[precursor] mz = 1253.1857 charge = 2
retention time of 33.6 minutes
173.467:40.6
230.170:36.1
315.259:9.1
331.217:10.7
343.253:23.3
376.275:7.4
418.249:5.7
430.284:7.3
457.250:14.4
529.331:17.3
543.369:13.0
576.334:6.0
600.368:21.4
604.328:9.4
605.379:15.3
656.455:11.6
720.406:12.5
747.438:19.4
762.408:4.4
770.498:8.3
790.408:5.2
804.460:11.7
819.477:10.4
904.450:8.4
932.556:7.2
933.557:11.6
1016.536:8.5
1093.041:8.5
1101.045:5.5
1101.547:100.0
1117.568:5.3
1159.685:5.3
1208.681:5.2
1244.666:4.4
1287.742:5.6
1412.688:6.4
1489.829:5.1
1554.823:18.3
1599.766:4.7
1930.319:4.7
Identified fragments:
376.275: y1 +K(+229.16)
605.379: y3 +QT
720.406: y4 +D
819.477: y5 +V
932.556: y6 +L
1159.685: y8 +NL
1287.742: y10 +GA
1489.829: y12 +TT
343.253: b1 +(+229.16)-I
529.331: b2 +W
600.368: b3 +A
747.438: b4 +F
804.460: b5 +G
1016.536: b7 +PD
315.259: a1
1244.666: precursor-NH3++
230.170: cleaved tag
Proposed peptides:
  (+229.16)-IWAFGPDTTGANLLVDQTK(+229.16) 0.99
PTMs: a TMT 6/10/11-plex tag on the N-terminus and a TMT 6/10/11-plex tag on K19
Formula: C109[13C]8H183N25[15N]2O33
Monoisotopic mass: 2504.3681 Da
Share of listed intensity explained: 41%
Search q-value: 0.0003
Order not fixed by the main ion series: P6-D7, G10-A11, N12-L13, Q17-T18

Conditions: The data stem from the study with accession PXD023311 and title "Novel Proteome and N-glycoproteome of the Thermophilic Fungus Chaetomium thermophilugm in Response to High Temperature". The sample was prepared from Thermochaetoides thermophila. Experimental condition: strain: CGMCC 3.17990; material: mycelium; medium: CCM medium; time: 3 days growth; temperature: 30, 50 and 55 °C mixed in one TMT set; fraction: 13. The digest was prepared with trypsin. The peptide ions were fragmented by HCD; the mass spectrometer was Q Exactive Plus.